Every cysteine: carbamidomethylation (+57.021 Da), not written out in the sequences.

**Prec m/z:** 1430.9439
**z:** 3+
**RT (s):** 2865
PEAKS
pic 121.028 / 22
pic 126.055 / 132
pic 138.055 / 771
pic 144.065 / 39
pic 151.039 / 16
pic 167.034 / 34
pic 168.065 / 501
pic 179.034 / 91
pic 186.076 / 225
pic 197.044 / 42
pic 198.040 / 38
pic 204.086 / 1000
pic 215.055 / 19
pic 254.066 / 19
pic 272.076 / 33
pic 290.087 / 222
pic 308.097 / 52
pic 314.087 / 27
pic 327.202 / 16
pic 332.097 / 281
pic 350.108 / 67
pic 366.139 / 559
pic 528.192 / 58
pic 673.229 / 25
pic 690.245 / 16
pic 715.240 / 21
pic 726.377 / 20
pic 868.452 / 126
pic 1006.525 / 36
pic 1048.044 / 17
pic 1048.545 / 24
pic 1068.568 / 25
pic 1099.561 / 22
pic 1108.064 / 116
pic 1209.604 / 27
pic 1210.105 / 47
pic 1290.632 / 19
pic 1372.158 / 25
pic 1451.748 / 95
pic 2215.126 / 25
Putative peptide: VN(+2277.79)LSFPSAQSLPASDTHLK via the M+1 peak
Estimated probability: 0.90
Modified residues: an N-glycan of composition HexNAc5Hex4NeuGc2 on N2
Chemical formula: C175H281N31O92
Calculated monoisotopic mass: 4288.8263 Da
Share of listed intensity explained: 80%
Bonds covered: 4 of 18
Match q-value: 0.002
Protein: Pregnancy zone protein (Pzp, Q61838)
Protein's organism: Mus musculus
Labelled peaks:
- ox HexNAc, 204.09
- ox HexNAc fragment, 138.06
- ox HexHexNAc, 366.14
- ox HexNAc-2H2O, 168.07
- ox HexNAc-H2O, 186.08
- ox NeuGc-H2O, 290.09
- y8+, 868.45
- Y1++, 1108.06
- y14+, 1451.75
- ox Hex2HexNAc, 528.19
- ox NeuGc, 308.10
- Y2++ iso1, 1210.11
- ox HexNAc fragment, 144.07
- Y0++, 1006.53
- Y2++, 1209.60
- Y1+, 2215.13
- y10+, 1068.57
- y14++, 726.38
- Y3++, 1290.63
- b3+, 327.20

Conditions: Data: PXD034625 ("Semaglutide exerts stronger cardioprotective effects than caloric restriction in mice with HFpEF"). Source species: Mus musculus. Recorded for this sample: material: blood plasma. Protein digestion was performed with trypsin. Fragment ions were generated by HCD.